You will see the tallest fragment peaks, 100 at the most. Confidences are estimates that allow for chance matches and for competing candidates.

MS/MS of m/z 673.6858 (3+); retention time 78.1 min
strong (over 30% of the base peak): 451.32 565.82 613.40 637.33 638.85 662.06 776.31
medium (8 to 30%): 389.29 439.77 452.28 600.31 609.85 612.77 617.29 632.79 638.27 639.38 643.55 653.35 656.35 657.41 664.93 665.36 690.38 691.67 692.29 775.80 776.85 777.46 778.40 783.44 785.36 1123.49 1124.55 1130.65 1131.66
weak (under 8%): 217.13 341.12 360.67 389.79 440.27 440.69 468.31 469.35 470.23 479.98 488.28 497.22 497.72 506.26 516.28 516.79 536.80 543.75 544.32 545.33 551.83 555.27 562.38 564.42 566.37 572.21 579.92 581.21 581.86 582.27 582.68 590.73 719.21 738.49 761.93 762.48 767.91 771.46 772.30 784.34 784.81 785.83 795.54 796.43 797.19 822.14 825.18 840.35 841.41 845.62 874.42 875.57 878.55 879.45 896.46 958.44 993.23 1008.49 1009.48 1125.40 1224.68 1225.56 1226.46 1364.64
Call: (tmtpro)-YWEGPADTGTWK(tmtpro)
Match confidence: high, 99%
Could also be: none
Modified residues: a TMTpro tag on the N-terminus and a TMTpro tag on K12
Theoretical neutral mass: 2018.0395 Da
Intensity explained: 29%
Backbone bonds with an ion: 9 of 11
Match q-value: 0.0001
Protein match: TNT domain-containing protein (KY5_7796, A0A291QMU7)
Position in protein: 94-105
Protein's organism: Streptomyces formicae
Fragment ions: {"451.32": "y1", "637.33": "y2", "738.49": "y3", "795.54": "y4", "896.46": "y5", "506.26": "y6(2+)", "776.31": "y11(2+)", "468.31": "b1", "783.44": "b3", "840.35": "b4", "1008.49": "b6", "1123.49": "b7", "562.38": "b7(2+)", "1224.68": "b8", "612.77": "b8(2+)", "691.67": "b10(2+)", "785.36": "b11(2+)", "878.55": "y5-H2O", "609.85": "y9-H2O(2+)", "440.27": "a1", "452.28": "y1 M+1", "638.27": "y2 M+1", "784.34": "b3 M+1", "796.43": "y4 M+1", "841.41": "b4 M+1"}

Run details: The analysed material came from Streptomyces formicae. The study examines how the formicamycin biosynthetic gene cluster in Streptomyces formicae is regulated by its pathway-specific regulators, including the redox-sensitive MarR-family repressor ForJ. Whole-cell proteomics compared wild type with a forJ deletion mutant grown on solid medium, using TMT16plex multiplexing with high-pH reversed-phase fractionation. Experimental condition: material: whole-cell biomass; medium: SFM agar; time: 5 days growth. Digestion enzyme: trypsin. How were the spectra acquired? On Orbitrap Eclipse, using CID. Fragments were measured at unit resolution, so match them within 0.5 m/z.